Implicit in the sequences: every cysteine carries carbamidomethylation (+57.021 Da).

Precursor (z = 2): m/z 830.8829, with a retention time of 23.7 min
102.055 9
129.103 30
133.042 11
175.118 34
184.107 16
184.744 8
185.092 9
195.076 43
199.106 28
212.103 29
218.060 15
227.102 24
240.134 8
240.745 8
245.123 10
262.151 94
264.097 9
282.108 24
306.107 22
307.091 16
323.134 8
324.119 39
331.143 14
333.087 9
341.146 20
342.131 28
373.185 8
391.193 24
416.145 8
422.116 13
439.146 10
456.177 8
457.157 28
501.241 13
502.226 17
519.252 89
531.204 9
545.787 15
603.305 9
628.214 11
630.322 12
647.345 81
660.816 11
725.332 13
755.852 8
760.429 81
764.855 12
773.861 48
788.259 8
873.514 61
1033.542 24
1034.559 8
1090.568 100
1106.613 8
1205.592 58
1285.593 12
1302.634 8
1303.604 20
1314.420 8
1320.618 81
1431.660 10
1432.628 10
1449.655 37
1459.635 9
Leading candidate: NPEDDGCLLKQESR
Confidence: 99%
Modified residues: only the fixed ones
Chemical formula: C66H109N21O27S
Explained intensity: 86%
Bonds covered: 13 of 13
Neutral mass: 1659.751 Da
Order taken from the database: none
Interpreted peaks: y9 = 1090.568, y2 = 262.151, y4 = 519.252, y5 = 647.345, y11 = 1320.618, y6 = 760.429, y7 = 873.514, y10 = 1205.592, y13^2+ = 773.861, b2-17 = 195.076, b3-17 = 324.119, y12 = 1449.655, y1 = 175.118, b2 = 212.103, internal PEDD = 457.157, internal PE-28 = 199.106, internal PED = 342.131, internal PE = 227.102, y3 = 391.193, y8 = 1033.542, y11-17 = 1303.604, b3 = 341.146, y4-17 = 502.226, a2 = 184.107, internal GC = 218.060, y9^2+ = 545.787, internal GCL = 331.143, y4-18 = 501.241, y12^2+ = 725.332, y5-17 = 630.322, y13-18^2+ = 764.855, Imm-C(cam) = 133.042, y11^2+ = 660.816, b6 = 628.214, y12-17 = 1432.628, b4-17 = 439.146, y2-17 = 245.123, y12-18 = 1431.660, internal DGC = 333.087, Imm-E = 102.055, y10^2+ = 603.305, b4 = 456.177, b3-18 = 323.134, b7 = 788.259, y3-18 = 373.185

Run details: Experimental condition: run type: standard. The fragments were produced by HCD. Sample: chemically synthesised peptides.